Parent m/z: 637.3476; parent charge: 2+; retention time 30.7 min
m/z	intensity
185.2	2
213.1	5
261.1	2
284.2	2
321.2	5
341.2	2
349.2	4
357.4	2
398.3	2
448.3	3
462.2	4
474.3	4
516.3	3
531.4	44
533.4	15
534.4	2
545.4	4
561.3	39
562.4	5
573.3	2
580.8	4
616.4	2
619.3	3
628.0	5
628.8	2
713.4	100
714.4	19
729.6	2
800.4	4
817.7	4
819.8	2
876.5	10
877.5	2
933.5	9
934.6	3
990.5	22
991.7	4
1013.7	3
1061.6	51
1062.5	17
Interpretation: IVAGGYPAAGGVGGK (0.99)
Mods: none; Calculated mass: 1272.6826 Da; Precursor error: -1.6 ppm; Bond coverage: 10 of 14; Neutral mass: 1272.681 Da
Interpreted peaks:
185.2 a2
213.1 b2
261.1 y3
284.2 b3
341.2 b4
398.3 b5
474.3 y6
531.4 y13++
533.4 a6
545.4 y7
561.3 b6
562.4 b6 isotope
580.8 y14++
616.4 y8
713.4 y9
714.4 y9 isotope
729.6 b8
800.4 b9
876.5 y10
877.5 y10 isotope
933.5 y11
934.6 y11 isotope
990.5 y12
991.7 y12 isotope
1013.7 b12
1061.6 y13
1062.5 y13 isotope

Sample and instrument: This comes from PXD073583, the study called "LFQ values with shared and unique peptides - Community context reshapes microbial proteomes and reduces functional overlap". Experimental condition: medium: YCFA medium. Digestion was done with trypsin. Peptide fragmentation: CID. MS2 resolution: low (0.5 m/z tolerance).